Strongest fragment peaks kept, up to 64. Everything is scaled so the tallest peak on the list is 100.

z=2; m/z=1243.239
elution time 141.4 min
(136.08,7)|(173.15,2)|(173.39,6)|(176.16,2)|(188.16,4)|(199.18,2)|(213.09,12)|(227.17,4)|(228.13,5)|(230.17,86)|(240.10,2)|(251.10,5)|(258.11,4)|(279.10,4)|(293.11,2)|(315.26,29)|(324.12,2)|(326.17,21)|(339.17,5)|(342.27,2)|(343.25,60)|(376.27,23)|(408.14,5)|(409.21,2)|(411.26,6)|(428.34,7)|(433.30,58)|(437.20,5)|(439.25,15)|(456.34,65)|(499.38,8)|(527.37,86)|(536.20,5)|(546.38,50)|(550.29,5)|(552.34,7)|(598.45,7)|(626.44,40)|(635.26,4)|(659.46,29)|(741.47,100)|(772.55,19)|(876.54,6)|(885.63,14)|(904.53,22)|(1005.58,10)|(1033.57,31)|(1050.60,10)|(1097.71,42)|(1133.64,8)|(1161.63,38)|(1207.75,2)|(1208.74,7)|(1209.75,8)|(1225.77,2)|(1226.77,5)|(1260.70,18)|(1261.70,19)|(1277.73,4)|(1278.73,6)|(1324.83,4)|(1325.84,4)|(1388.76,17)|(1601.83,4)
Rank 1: [+229.1629]-LLAVDYEQVQPDILILGK[+229.1629]
Confidence: 0.99
Not ruled out: none found
Chemical formula: C110[13C]8H195N23[15N]2O32 | Calculated monoisotopic mass: 2484.4609 Da | From protein: Ornithine aminotransferase, mitochondrial (Oat, Q9VW26) | Residues: 269-286 | Organism: Drosophila melanogaster | Neutral mass: 2484.463 Da | Order not shown by the fragments: P11-D12
What each peak is: {"immonium Y": 136.08, "internal-IL-CO": 199.18, "internal-PD": 213.09, "internal-IL": 227.17, "internal-QV": 228.13, "tag ion": 230.17, "internal-EQ-H2O": 240.10, "internal-DY-CO": 251.10, "internal-EQ": 258.11, "internal-DY": 279.10, "internal-YE": 293.11, "a1": 315.26, "internal-PDI": 326.17, "b1": 343.25, "y1": 376.27, "internal-DYE": 408.14, "a2": 428.34, "y2": 433.30, "internal-PDIL": 439.25, "b2": 456.34, "a3": 499.38, "b3": 527.37, "internal-DYEQ": 536.20, "y3": 546.38, "internal-PDILI": 552.34, "a4": 598.45, "b4": 626.44, "y4": 659.46, "b5": 741.47, "y5": 772.55, "a6": 876.54, "y6": 885.63, "b6": 904.53, "a7": 1005.58, "b7": 1033.57, "y8": 1097.71, "a8": 1133.64, "b8": 1161.63, "y9-H2O": 1207.75, "y9-NH3": 1208.74, "y9-NH3 isotope": 1209.75, "y9": 1225.77, "b9": 1260.70, "b9 isotope": 1261.70, "y10": 1324.83, "y10 isotope": 1325.84, "b10": 1388.76}

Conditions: This sample is of Drosophila melanogaster origin. Experimental condition: run type: fraction series; strain: w1118; material: thorax (skeletal muscle), male; mixed conditions: age 1 week and 8 weeks; fraction: 2. Digestion enzyme: trypsin. How were the spectra acquired? On Orbitrap Fusion, using HCD.